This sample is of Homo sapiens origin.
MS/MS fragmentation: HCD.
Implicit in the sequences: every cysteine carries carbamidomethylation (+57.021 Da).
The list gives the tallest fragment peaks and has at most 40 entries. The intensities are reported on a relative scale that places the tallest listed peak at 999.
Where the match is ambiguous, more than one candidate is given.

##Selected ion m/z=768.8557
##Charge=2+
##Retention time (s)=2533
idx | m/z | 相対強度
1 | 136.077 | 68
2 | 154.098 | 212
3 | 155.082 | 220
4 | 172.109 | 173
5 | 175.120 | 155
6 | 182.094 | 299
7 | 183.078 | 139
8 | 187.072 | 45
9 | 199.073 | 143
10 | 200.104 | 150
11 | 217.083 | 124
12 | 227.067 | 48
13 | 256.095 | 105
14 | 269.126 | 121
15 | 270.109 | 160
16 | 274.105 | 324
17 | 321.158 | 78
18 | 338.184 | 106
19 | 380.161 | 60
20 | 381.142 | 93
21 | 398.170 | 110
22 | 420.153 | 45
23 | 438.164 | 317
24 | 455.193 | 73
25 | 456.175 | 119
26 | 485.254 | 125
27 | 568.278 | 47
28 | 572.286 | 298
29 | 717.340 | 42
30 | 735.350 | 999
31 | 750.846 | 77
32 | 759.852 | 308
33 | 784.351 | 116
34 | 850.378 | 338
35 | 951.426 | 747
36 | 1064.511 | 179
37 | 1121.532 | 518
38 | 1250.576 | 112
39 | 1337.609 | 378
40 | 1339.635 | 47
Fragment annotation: 175.120 is y1 +R | 338.184 is y2 +Y | 485.254 is y3 +F | 572.286 is y4 +S | 735.350 is y5 +Y | 850.378 is y6 +D | 951.426 is y7 +T | 1064.511 is y8 +L | 1121.532 is y9 +G | 1250.576 is y10 +E | 1337.609 is y11 +S | 200.104 is b2 +QA | 321.158 is y2-17 | 717.340 is y5-18 | 182.094 is b2-18 | 183.078 is b2-17 | 269.126 is b3-18 | 270.109 is b3-17 | 398.170 is b4-18 | 455.193 is b5-18 | 456.175 is b5-17 | 568.278 is b6-18 | 784.351 is b8-18 | 172.109 is a2 | 759.852 is parent-18^2 | 187.072 is int. EG | 199.073 is int. SE-18 | 217.083 is int. SE | 256.095 is int. SEG-18 | 274.105 is int. SEG | 136.077 is imm(Y)
Likeliest peptide: QASEGLTDYSFYR, 99%
Chemical formula: C68H97N17O24
Monoisotopic mass: 1535.6892 Da
Precursor error: +4.9 ppm
Share of listed intensity explained: 86%
Source protein: Izumo sperm-egg fusion protein 1 (IZUMO1, Q8IYV9)
Position in protein: 188-200
Residues the ladder does not order: Q1-A2